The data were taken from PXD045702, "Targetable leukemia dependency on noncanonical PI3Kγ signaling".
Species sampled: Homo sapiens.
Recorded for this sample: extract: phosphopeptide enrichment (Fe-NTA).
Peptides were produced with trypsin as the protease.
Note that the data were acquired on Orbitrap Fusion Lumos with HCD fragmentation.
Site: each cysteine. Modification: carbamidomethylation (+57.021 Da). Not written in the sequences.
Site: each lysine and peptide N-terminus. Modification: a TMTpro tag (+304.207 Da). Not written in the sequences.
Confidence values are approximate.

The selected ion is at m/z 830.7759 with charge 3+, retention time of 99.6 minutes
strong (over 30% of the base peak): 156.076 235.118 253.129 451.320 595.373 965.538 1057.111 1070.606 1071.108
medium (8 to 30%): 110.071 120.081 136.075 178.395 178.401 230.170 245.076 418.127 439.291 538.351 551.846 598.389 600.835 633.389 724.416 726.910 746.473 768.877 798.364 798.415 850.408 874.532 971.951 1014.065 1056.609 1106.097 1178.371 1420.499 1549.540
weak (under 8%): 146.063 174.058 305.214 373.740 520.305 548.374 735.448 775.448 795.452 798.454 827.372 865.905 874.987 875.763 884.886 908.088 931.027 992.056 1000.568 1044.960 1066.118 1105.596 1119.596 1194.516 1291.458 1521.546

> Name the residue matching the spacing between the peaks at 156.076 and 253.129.
Gap 97.053: proline (P), residue mass 97.053.

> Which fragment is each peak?
156.08 -> y1 | 253.13 -> y2 | 520.31 -> b2 | 633.39 -> b3 | 746.47 -> b4 | 874.53 -> b5 | 726.91 -> b10^2 | 931.03 -> b14^2 | 1119.60 -> b17^2 | 235.12 -> y2-H2O | 965.54 -> b15-H3PO4^2 | 1014.07 -> b16-H3PO4^2 | 1070.61 -> b17-H3PO4^2 | 110.07 -> imm. H | 136.08 -> imm. Y | 305.21 -> cleaved tag | 1071.11 -> b17-H3PO4^2 M+1

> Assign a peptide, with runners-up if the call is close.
{"TNILQYASTRPPTLS(ph)PIPH": "95%"}

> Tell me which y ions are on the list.
y1 and y2.